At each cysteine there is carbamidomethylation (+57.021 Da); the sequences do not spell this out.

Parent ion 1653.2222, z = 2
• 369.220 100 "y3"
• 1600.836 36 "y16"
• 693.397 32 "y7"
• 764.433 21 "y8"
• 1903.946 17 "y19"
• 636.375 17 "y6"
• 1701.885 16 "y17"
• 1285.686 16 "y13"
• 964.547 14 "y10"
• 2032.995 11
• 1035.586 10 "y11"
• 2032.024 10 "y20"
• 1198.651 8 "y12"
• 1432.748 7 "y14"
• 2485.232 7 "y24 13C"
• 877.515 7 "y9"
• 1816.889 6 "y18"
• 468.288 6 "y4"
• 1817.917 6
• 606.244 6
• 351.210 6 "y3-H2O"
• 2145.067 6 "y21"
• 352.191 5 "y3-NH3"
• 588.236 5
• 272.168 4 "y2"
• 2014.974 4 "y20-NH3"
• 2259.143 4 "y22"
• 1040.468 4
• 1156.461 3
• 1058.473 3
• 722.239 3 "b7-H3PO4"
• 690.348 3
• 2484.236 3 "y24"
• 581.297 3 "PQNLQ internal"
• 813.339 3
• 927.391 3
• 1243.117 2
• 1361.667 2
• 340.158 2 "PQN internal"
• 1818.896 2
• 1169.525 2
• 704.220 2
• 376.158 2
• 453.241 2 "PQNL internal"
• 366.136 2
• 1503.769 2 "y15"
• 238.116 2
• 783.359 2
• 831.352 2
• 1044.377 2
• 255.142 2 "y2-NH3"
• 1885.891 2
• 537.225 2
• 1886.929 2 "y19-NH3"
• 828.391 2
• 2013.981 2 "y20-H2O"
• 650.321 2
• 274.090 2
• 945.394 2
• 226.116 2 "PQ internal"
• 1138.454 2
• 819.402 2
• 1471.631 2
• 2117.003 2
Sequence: ETSS[Phospho]PAS[Phospho]PQNLQSDTPAFSYASLAGPAVPPR at M+2 [50%]; else ETS[Phospho]SPAS[Phospho]PQNLQSDTPAFSYASLAGPAVPPR at M+2 [20%]; else ET[Phospho]SSPAS[Phospho]PQNLQSDTPAFSYASLAGPAVPPR at M+2 [10%]; else ETS[Phospho]S[Phospho]PASPQNLQSDTPAFSYASLAGPAVPPR at M+2 [5%]
Observed mass: 3304.430 Da (M+2 peak)

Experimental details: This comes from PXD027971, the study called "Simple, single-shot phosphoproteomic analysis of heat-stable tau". The study's record names Macaca mulatta and Rattus norvegicus. Peptides were produced with trypsin as the protease. The peptides were measured on Q Exactive.